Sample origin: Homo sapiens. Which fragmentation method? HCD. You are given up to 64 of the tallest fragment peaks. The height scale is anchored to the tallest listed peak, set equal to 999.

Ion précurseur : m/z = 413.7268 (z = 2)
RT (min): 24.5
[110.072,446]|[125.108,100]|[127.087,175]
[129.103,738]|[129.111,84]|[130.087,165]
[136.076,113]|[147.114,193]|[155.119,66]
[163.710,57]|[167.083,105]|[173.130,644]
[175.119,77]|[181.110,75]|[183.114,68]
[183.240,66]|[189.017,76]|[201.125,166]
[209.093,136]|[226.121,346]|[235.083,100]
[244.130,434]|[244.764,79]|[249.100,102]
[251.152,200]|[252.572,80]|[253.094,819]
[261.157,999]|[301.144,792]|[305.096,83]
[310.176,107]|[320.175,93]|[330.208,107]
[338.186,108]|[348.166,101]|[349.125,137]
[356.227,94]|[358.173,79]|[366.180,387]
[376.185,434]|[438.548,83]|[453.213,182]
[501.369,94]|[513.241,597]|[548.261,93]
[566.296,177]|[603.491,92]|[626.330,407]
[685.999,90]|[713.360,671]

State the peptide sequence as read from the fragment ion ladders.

Precursor m/z 413.7268 at 2+ works out to 825.439 Da neutral mass.

Reading the y ions from the C-terminus, with water plus a proton (19.018) as the start:
y1 147.114: +128.096 = K
y2 261.157: +114.043 = N
y3 376.185: +115.028 = D
y4 513.241: +137.056 = H
y5 626.330: +113.089 = L/I
y6 713.360: +87.030 = S
Interval from the last y ion to the full peptide (MH+): 113.09 = L/I

b series, reading in from the N-terminus, initial value a proton (1.007):
b2 201.125: +200.118 = possibly L/I + S, or T + V
b(n) 566.296: +365.171 = unidentified residues
MH+ less water exceeds the last b ion by 242.14, corresponding to possibly E + L/I, or K + N

Match = LSLHDNK, mass (calc.) = 825.434 Da. The masses do not tell L from I, so that choice is not read from the ladders.

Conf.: 0.99
Peak identities: H immonium 110.072, y_1-H2O 129.103, y_1-NH3 130.087, y_1 147.114, a_2 173.130, b_2-H2O 183.114, b_2 201.125, y_2-NH3 244.130, internal LH 251.152, internal HD 253.094, y_2 261.157, internal SLH-H2O 320.175, internal SLH 338.186, y_3-H2O 358.173, internal LHD 366.180, y_3 376.185, internal SLHD 453.213, y_4 513.241, b_5 566.296, y_5 626.330, y_6 713.360